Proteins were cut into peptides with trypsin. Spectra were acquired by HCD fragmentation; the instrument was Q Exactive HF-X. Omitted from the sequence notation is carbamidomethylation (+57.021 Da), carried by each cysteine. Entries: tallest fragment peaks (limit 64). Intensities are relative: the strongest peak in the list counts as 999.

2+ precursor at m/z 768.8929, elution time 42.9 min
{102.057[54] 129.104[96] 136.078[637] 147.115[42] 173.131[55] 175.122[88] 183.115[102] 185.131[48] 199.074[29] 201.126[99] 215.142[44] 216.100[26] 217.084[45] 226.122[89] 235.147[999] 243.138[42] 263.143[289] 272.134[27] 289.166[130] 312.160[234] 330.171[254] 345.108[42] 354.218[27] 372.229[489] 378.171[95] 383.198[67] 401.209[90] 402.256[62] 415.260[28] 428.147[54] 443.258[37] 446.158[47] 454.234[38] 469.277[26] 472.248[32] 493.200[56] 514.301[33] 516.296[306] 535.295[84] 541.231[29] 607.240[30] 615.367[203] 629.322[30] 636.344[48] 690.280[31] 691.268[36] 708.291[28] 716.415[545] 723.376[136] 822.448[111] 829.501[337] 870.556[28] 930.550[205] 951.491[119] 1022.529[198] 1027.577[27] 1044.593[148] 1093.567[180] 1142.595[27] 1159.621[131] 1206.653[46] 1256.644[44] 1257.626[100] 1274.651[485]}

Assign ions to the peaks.
imm. Y: 136.078
y1: 175.122
internal TL: 215.142
internal NT: 216.100
a2: 235.147
b2: 263.143
y2: 289.166
internal DDN: 345.108
b3: 378.171
internal TLTV: 415.260
internal DDNT: 446.158
b4: 493.200
y4: 516.296
b5: 607.240
y5: 615.367
y11-NH3^2: 629.322
b6-H2O: 690.280
b6-NH3: 691.268
b6: 708.291
y6: 716.415
y7: 829.501
y8: 930.550
y9: 1044.593
y10-NH3: 1142.595
y10: 1159.621
y11-H2O: 1256.644
y11-NH3: 1257.626
y11: 1274.651

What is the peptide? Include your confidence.
YVDDNTLTVNINR (90%)
Apparently also in the isolation window: LSELAAEVSTYPQK [z=2] - y1 147.115, b2 201.126, b3 330.171, y3 372.229, b4 443.258, y4 535.295, y5 636.344, y6 723.376, y7 822.448, y8 951.491, y9 1022.529, y10 1093.567, y11 1206.653